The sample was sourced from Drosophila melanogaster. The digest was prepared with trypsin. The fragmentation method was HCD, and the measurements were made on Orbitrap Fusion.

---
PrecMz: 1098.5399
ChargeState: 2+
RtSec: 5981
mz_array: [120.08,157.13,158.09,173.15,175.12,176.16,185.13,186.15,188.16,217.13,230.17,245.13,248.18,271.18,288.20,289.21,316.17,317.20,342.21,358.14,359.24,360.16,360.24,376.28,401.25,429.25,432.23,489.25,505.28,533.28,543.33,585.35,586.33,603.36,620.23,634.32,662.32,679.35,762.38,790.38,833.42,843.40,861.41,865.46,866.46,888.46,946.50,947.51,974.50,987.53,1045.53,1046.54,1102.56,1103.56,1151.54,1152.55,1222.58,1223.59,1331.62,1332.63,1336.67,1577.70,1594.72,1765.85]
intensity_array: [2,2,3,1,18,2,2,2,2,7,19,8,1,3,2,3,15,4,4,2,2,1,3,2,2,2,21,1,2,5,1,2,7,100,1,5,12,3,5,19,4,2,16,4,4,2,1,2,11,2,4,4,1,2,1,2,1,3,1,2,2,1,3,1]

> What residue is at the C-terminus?
It is arginine (R).

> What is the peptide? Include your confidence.
[TMT6plex]-SDTEQALAGNDFDPFALR
Certainty: near certain, 99%
Other candidates: none in contention

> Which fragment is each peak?
175.12 [y(1)] | 288.20 [y(2)] | 359.24 [y(3)] | 603.36 [y(5)] | 865.46 [y(7)] | 1151.54 [y(10)] | 1222.58 [y(11)] | 317.20 [b(1)] | 432.23 [b(2)] | 533.28 [b(3)] | 662.32 [b(4)] | 790.38 [b(5)] | 861.41 [b(6)] | 974.50 [b(7)] | 1045.53 [b(8)] | 1102.56 [b(9)] | 1331.62 [b(11)] | 158.09 [y(1)-NH3] | 271.18 [y(2)-NH3] | 342.21 [y(3)-NH3] | 586.33 [y(5)-NH3] | 843.40 [b(6)-H2O] | 289.21 [a(1)] | 505.28 [a(3)] | 634.32 [a(4)] | 762.38 [a(5)] | 833.42 [a(6)] | 946.50 [a(7)] | 157.13 [internal-AL-CO] | 185.13 [internal-AL] | 217.13 [internal-PF-CO] | 245.13 [internal-PF] | 316.17 [internal-PFA] | 358.14 [internal-AGND] | 360.16 [internal-FDP] | 429.25 [internal-PFAL] | 120.08 [imm. F] | 230.17 [cleaved tag] | 866.46 [y(7) M+1] | 1046.54 [b(8) M+1] | 1152.55 [y(10) M+1]